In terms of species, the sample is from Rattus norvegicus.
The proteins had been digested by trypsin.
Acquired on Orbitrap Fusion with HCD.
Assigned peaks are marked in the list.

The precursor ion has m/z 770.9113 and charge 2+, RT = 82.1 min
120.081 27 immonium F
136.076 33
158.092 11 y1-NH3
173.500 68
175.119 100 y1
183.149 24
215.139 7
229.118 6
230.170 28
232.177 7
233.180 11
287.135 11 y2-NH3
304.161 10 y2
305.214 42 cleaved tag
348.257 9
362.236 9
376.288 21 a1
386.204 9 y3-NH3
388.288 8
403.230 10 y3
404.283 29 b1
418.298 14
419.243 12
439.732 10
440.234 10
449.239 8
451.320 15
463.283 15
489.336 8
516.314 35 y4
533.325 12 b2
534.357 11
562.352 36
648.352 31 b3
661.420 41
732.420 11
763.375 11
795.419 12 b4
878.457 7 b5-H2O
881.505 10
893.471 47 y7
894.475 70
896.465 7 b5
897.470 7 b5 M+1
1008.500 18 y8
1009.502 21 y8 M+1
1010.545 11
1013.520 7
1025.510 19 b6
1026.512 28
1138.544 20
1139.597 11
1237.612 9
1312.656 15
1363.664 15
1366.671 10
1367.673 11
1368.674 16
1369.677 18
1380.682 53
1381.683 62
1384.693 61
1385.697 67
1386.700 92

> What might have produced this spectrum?
(+304.21)-VEDFTELVER (prob. 99%)

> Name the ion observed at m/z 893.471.
m/z 893.471 = y7; the last 7 residues (FTELVER), charge 1+.